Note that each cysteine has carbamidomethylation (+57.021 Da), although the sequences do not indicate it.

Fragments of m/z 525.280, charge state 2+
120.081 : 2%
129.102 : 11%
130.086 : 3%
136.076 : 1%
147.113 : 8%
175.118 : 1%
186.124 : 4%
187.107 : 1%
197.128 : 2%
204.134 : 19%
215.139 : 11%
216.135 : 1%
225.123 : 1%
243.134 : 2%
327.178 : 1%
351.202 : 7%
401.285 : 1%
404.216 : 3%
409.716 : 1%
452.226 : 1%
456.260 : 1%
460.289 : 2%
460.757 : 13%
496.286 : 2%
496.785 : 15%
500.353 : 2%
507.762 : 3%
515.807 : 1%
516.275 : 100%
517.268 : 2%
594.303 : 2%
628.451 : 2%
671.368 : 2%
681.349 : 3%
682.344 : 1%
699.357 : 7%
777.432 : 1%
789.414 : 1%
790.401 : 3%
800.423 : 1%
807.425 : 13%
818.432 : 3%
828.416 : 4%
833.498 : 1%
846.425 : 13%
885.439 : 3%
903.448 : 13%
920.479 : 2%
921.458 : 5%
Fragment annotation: immonium F at 120.081, y1-H2O at 129.102, y1-NH3 at 130.086, y1 at 147.113, y2-H2O at 186.124, y2-NH3 at 187.107, y2 at 204.134, a2 at 215.139, b2-H2O at 225.123, b2 at 243.134, y3 at 351.202, y7^2+ at 404.216, b8^2+ at 452.226, b4 at 456.260, y8^2+ at 460.757, precursor-H2O^2+ at 516.275, y5 at 594.303, b6-H2O at 681.349, b6 at 699.357, y7-NH3 at 790.401, y7 at 807.425, a7 at 818.432, b7-H2O at 828.416, b7 at 846.425, b8-H2O at 885.439, b8 at 903.448
Interpretation: EIGRGWFGK
Estimated probability: 99%
Modified residues: none
Chemical formula: C49H72N14O12
Monoisotopic mass: 1048.5454 Da
Backbone bonds with an ion: 6 of 8
Neutral mass: 1048.545 Da
Residues whose order the peaks leave open: G3-R4, G5-W6

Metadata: Recorded for this sample: run type: standard. Fragmentation mode: HCD. Material: synthetic peptides.